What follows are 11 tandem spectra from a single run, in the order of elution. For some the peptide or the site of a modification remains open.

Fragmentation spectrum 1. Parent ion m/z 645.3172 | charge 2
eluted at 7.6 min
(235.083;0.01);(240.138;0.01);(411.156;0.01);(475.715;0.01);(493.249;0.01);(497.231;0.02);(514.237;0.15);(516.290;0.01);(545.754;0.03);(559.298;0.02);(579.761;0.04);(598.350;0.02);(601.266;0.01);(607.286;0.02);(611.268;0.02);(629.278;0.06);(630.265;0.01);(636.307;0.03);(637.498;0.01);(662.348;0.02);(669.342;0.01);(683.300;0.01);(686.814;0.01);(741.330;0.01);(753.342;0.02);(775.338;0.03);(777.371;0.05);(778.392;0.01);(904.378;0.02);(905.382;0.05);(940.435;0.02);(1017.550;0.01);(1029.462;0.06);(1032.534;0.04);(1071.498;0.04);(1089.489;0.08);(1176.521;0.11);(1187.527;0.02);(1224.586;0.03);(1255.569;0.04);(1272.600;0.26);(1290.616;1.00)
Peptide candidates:
1) LSGKEFN(deam)HNSR - likely
2) LSGKEFNHN(deam)SR - unlikely
These differ only in where the modification sits.
Peaks accounted for (top candidate): y6 (775.338), y7 (904.378), y9 (1089.489), y10 (1176.521), b6 (662.348), b7 (777.371), y9-H2O (1071.498), y10-H2O^2 (579.761), p-H2O^2 (636.307)

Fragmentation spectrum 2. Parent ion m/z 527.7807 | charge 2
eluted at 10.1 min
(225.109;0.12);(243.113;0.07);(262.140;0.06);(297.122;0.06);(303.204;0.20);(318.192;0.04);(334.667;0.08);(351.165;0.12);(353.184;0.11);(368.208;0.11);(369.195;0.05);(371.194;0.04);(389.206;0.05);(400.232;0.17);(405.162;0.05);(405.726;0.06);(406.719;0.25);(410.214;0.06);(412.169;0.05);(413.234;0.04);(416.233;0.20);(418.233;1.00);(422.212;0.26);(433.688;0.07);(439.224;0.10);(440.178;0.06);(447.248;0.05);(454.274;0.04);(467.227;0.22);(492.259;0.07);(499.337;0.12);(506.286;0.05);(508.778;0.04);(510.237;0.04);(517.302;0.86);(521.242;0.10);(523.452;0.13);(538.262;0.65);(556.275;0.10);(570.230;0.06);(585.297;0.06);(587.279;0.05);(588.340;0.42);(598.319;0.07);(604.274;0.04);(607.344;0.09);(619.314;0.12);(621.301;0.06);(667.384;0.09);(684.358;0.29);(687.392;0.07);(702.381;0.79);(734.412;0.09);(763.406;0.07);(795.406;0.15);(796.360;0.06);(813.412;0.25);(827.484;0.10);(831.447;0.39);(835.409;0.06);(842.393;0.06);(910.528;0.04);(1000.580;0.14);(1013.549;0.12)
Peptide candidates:
1) (pyro)-EGQAVAVPSSK - possible
Peaks accounted for: y4 (418.233), y5 (517.302), y6 (588.340), b3 (297.122), b5 (467.227), b6 (538.262), b6-NH3 (521.242), internal VPSS (371.194)

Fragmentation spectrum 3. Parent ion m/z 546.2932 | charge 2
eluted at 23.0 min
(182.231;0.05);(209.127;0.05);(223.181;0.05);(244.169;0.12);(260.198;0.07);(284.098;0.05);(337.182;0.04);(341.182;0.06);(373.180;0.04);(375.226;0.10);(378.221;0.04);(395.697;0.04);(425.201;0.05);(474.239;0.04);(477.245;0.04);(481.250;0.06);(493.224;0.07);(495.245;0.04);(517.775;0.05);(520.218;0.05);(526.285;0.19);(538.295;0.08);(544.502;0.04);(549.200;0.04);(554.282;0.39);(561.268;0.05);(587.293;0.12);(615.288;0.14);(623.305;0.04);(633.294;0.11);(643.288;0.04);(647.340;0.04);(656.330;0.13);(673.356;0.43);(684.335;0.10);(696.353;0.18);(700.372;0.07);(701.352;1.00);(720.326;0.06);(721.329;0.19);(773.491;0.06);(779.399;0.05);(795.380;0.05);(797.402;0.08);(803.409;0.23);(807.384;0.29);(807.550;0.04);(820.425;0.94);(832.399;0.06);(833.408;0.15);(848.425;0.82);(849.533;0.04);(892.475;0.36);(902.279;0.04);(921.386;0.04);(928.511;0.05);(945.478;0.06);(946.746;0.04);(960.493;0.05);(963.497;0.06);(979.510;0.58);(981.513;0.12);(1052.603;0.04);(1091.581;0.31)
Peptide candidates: no confident match

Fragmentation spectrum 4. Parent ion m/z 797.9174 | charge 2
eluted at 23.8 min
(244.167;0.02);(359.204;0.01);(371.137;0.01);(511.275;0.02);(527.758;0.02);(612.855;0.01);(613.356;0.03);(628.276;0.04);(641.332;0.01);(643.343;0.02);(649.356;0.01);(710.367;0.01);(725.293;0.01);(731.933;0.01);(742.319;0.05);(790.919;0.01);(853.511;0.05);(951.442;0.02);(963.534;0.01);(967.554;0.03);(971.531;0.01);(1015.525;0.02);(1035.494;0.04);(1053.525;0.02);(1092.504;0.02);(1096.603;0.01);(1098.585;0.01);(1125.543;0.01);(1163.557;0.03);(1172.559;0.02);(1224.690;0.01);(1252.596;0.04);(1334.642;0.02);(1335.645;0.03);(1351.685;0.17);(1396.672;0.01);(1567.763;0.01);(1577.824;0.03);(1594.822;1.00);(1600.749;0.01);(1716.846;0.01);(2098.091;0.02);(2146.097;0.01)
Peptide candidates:
1) C(pyrocam)VQKENPLTQAVPK - possible
Peaks accounted for: y2 (244.167), y8 (853.511), y9 (967.554), y10 (1096.603), y11 (1224.690), y11^2 (612.855), b3 (371.137), b5 (628.276), b6 (742.319), b11 (1252.596), b12 (1351.685), b6-NH3 (725.293), b9-H2O (1035.494), b10-H2O (1163.557), b12-NH3 (1334.642), p (1594.822), b12-NH3 13C (1335.645)

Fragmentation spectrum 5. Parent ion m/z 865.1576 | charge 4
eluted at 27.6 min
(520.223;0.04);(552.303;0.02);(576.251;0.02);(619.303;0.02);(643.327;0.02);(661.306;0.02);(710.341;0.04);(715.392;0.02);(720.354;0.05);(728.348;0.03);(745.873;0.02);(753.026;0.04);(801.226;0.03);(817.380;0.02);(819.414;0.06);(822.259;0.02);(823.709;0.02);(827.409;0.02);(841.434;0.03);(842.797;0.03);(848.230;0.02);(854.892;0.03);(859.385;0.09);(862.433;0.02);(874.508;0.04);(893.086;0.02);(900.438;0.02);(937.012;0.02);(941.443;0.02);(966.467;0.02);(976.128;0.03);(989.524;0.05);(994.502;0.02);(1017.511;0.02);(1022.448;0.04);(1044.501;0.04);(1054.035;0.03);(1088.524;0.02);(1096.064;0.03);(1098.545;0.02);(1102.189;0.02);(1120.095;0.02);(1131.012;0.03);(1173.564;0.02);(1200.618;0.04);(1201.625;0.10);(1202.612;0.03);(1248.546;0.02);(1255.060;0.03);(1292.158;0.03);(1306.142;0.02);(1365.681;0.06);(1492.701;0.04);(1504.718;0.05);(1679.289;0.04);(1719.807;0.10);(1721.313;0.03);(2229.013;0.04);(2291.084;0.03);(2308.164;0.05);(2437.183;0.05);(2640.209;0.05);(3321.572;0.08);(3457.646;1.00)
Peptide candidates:
1) HGMTLTSMYQNSNIQIHHYPN(deam)GIVTVNC(cam)AR - possible
2) HGMTLTSMYQNSN(deam)IQIHHYPNGIVTVNC(cam)AR - unlikely
3) HGMTLTSMYQNSNIQ(deam)IHHYPNGIVTVNC(cam)AR - unlikely
These differ only in where the modification sits.
Peaks accounted for (top candidate): y4 (520.223), y5 (619.303), y6 (720.354), y7 (819.414), y9 (989.524), y11 (1201.625), y18^2 (1054.035), y20 (2308.164), y23^2 (1365.681), y28^3 (1088.524), b7 (728.348), b8 (859.385), b9 (1022.448), b19^3 (753.026), b21^3 (823.709), y20-NH3 (2291.084), b7-H2O (710.341), b22-NH3^2 (1255.060), p (3457.646)

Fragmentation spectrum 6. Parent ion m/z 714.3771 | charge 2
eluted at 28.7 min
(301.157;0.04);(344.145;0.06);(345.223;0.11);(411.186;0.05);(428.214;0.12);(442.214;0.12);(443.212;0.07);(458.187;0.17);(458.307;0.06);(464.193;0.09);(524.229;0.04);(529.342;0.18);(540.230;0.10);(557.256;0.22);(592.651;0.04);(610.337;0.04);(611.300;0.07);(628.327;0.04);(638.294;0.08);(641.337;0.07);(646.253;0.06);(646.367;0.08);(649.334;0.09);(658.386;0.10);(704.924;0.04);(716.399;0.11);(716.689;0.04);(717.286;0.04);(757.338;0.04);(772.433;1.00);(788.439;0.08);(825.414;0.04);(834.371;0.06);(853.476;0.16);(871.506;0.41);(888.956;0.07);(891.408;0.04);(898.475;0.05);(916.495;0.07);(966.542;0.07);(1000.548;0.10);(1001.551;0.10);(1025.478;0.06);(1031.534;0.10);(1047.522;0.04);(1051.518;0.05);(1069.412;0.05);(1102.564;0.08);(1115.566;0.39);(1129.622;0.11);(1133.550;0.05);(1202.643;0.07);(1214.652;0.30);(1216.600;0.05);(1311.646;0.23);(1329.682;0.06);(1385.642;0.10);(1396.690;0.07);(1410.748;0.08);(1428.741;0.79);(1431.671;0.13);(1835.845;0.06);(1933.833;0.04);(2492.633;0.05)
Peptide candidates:
1) VNVDEVGGEALGRL - confident
Peaks accounted for: y3 (345.223), y4 (458.307), y5 (529.342), y6 (658.386), y8 (772.433), y9 (871.506), y10 (1000.548), y11 (1115.566), y12 (1214.652), b4 (428.214), b5 (557.256), y9-H2O (853.476), y13-NH3 (1311.646), b4-NH3 (411.186), b5-NH3 (540.230), internal VDE (344.145), internal VDEV (443.212), internal NVDE (458.187), y10 13C (1001.551)

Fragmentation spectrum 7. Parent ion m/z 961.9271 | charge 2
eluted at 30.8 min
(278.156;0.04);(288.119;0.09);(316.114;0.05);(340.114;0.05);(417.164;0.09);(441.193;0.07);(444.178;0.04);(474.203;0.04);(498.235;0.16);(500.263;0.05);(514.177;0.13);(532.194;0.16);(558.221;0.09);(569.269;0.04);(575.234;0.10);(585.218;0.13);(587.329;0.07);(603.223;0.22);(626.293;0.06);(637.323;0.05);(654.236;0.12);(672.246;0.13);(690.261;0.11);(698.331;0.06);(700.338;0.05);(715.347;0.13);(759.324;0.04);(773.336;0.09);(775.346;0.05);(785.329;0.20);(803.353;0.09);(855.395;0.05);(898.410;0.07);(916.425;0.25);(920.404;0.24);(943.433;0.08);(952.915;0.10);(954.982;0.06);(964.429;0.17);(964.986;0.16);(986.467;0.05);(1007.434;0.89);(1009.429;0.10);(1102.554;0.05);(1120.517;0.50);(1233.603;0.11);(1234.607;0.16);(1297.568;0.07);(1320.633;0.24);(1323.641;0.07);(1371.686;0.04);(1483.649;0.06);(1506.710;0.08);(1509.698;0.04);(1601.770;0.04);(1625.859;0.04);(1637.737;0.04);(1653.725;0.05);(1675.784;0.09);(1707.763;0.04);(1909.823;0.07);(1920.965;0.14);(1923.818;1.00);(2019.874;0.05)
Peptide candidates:
1) SEAEDASLLSFM(ox)QGYMK - confident
Peaks accounted for: y2 (278.156), y4 (498.235), y5 (626.293), y6 (773.336), y7 (920.404), y8 (1007.434), y9 (1120.517), y10 (1233.603), y11 (1320.633), y13 (1506.710), b3 (288.119), b4 (417.164), b5 (532.194), b6 (603.223), b7 (690.261), b8 (803.353), b9 (916.425), b12 (1297.568), y8-CH4SO (943.433), b5-H2O (514.177), b6-H2O (585.218), b7-H2O (672.246), b8-H2O (785.329), b9-H2O (898.410), a6 (575.234), a8 (775.346), p-H2O^2 (952.915), internal AED (316.114), y10 13C (1234.607)

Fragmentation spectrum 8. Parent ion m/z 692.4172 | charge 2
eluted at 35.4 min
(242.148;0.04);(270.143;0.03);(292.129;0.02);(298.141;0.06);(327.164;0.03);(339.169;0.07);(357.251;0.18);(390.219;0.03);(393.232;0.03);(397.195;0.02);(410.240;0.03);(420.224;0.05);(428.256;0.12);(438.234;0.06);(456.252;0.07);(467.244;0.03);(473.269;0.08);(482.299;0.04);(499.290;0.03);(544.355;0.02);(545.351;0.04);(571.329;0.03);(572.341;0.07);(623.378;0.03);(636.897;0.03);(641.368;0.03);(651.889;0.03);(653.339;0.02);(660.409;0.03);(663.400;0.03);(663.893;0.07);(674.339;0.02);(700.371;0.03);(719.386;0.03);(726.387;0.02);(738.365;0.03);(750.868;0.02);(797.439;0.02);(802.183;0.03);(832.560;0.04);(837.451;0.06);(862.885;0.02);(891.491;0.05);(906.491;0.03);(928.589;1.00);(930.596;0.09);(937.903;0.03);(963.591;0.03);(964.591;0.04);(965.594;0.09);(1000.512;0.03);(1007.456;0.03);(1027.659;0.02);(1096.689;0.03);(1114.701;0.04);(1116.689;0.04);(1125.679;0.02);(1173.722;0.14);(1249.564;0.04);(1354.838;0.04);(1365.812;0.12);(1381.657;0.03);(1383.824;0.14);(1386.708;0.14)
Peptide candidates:
1) S(-h2o)SLSVPYVIVPLK - unlikely
2) SS(-h2o)LSVPYVIVPLK - unlikely
3) SSLS(-h2o)VPYVIVPLK - unlikely
These differ only in where the modification sits.
Peaks accounted for (top candidate): y3 (357.251), y8 (928.589), y9 (1027.659), y10 (1114.701), b3 (270.143), b5 (456.252), y10-H2O (1096.689), b4-H2O (339.169), b5-H2O (438.234), a3 (242.148), p (1383.824)

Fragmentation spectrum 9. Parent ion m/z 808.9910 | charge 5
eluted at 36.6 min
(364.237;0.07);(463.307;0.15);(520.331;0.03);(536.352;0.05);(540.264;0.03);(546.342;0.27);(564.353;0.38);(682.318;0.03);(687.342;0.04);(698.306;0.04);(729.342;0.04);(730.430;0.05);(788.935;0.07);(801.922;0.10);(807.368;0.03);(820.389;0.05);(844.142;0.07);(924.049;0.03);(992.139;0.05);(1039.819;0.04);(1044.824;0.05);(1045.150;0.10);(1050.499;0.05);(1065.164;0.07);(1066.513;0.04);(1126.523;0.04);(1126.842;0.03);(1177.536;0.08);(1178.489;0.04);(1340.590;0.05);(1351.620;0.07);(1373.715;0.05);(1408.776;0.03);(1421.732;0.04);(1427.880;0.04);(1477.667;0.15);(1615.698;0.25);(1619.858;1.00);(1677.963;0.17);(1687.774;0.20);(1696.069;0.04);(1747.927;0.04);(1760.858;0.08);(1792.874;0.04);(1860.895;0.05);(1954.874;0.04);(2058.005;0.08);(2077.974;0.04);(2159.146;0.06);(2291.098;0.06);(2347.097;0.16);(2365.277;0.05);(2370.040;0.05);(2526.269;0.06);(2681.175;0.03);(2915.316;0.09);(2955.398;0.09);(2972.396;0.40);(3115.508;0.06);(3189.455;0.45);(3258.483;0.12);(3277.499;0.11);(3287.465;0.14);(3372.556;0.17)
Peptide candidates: no confident match

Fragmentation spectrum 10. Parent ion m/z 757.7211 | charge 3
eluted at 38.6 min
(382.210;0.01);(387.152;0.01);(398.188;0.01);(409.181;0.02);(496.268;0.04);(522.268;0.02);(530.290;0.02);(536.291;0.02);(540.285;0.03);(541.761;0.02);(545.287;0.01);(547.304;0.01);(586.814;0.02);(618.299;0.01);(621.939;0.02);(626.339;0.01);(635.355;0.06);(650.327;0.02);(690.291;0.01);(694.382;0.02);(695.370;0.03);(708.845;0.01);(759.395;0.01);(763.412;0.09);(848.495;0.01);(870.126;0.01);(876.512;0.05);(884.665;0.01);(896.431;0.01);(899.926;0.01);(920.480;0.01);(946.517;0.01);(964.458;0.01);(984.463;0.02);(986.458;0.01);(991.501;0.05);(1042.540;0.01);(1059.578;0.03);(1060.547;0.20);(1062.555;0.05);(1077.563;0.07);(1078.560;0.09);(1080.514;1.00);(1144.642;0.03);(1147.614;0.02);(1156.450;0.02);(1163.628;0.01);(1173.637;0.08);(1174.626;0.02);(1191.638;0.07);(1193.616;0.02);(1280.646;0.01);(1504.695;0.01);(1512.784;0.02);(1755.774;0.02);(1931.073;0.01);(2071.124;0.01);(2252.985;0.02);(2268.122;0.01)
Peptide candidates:
1) DGHVILQLN(deam)SIPSSDFLC(cam)VR - confident
Peaks accounted for: y4 (547.304), y5 (694.382), y7 (896.431), y9 (1080.514), y10 (1193.616), y11 (1280.646), b4 (409.181), b5 (522.268), b6 (635.355), b7 (763.412), b7^2 (382.210), b9^2 (496.268), b10 (1078.560), b11 (1191.638), b10-H2O (1060.547), b11-H2O (1173.637), b11-NH3 (1174.626), internal PSSD (387.152)

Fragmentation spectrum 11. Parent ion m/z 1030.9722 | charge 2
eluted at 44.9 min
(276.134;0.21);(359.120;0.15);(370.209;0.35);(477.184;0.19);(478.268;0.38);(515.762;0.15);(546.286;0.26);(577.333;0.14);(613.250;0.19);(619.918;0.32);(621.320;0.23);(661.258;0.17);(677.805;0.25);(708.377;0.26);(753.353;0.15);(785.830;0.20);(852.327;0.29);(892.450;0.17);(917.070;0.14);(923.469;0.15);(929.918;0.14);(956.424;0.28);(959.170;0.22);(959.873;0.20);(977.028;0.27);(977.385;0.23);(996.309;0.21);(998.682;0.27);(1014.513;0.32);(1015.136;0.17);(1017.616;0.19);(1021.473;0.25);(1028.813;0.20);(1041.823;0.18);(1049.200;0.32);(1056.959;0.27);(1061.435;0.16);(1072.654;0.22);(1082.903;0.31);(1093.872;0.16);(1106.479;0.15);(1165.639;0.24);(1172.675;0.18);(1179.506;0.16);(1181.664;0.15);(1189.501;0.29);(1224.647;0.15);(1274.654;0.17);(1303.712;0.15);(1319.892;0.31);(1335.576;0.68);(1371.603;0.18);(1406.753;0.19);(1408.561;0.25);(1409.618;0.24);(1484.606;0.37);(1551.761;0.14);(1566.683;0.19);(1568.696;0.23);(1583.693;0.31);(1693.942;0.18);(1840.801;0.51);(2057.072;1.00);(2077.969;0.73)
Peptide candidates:
1) YYGGGYGSTQATFMVFQAL - possible
Peaks accounted for: y4 (478.268), y5 (577.333), y6 (708.377), b6 (661.258), b14 (1484.606), b15 (1583.693), b12-NH3 (1189.501), b13-H2O (1335.576), b15-NH3 (1566.683), b17-H2O (1840.801)

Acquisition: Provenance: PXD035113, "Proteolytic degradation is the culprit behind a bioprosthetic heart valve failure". The sample was taken from Homo sapiens. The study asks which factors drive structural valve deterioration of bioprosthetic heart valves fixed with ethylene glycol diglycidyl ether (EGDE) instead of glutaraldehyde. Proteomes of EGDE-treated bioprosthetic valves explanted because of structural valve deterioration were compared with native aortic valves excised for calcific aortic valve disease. Peptides were generated by digestion with trypsin. For these measurements the instrument was maXis.